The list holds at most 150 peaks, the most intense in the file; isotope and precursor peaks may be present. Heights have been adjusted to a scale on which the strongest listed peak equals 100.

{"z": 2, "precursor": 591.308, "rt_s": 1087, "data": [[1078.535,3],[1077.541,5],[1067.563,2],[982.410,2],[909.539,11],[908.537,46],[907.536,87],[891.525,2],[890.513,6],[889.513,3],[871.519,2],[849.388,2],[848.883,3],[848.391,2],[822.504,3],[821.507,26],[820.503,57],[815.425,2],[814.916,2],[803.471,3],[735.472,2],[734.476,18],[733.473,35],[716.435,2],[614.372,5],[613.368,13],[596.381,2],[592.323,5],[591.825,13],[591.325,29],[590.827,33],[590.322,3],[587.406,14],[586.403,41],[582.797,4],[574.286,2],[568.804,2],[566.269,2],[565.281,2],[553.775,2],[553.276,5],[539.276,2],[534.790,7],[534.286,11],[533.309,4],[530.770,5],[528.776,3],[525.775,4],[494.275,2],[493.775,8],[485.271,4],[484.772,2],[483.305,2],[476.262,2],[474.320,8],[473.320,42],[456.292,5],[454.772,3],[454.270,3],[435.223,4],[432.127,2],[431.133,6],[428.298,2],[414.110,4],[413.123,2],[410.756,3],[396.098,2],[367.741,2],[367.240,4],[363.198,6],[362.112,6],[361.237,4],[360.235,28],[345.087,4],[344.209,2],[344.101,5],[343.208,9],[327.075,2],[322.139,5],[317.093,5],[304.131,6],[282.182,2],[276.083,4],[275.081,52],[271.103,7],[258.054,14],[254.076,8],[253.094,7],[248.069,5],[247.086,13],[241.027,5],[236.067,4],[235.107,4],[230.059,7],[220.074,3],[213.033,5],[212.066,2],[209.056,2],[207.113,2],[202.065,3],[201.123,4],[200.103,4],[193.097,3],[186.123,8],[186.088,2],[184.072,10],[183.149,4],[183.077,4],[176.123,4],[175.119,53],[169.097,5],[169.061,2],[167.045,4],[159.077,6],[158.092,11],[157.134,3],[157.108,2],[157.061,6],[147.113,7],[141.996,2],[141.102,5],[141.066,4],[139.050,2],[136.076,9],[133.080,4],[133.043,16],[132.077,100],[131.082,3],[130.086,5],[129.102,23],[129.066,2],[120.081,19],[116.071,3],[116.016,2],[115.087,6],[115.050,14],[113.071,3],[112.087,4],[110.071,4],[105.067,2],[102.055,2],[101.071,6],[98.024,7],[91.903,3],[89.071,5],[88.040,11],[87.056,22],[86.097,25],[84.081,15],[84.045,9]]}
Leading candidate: NC[+57.0215]SSFLIK[+57.0215]R 90%
Calculated mass: 1180.6023 Da
Share of listed intensity explained: 58%
Neutral mass: 1180.601 Da
Labelled peaks:
  907.536 y7
  820.503 y6
  175.119 y1
  275.081 b2
  908.537 y7 isotope
  473.320 y3
  586.403 y4
  733.473 y5
  360.235 y2
  821.507 y6 isotope
  86.097 imm L/I
  87.056 a1
  120.081 imm F
  734.476 y5 isotope
  133.043 imm C(cam)
  587.406 y4 isotope
  258.054 b2-17
  247.086 a2
  909.539 y7 2nd isotope
  158.092 y1-17
  534.286 y8^2+
  343.208 y2-17
  474.320 y3 isotope
  230.059 C[+57.0215]S-18 internal
  534.790 y8^2+ isotope
  890.513 y7-17
  362.112 b3
  431.133 b4-18
  304.131 SSF-18 internal
  344.101 b3-18
  322.139 SSF internal
  456.292 y3-17
  248.069 C[+57.0215]S internal
  276.083 b2 isotope
  361.237 y2 isotope
  525.775 y8-17^2+
  176.123 y1 isotope
  112.087 imm R-17
  582.797 p-17^2+
  435.223 SSFL internal
  345.087 b3-17
  235.107 SF internal
  367.240 y5^2+
  822.504 y6 2nd isotope
  220.074 C[+57.0215]S-28 internal
  454.270 y7^2+
  803.471 y6-17
  454.772 y7^2+ isotope
  410.756 y6^2+
  1067.563 y8
  735.472 y5 2nd isotope
  367.741 y5^2+ isotope
  157.108 y1-18
  207.113 SF-28 internal
  344.209 y2-17 isotope

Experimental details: Species: Homo sapiens. Recorded for this sample: strain: HEK293T; material: cells; treatment: paclitaxel (mitotic arrest); time: mitosis; medium: DMEM with 10% fetal bovine serum; extract: anti-FLAG immunoprecipitation, in-gel digest. Protease for the digest: trypsin. The peptide ions were fragmented by HCD; the mass spectrometer was Q Exactive HF.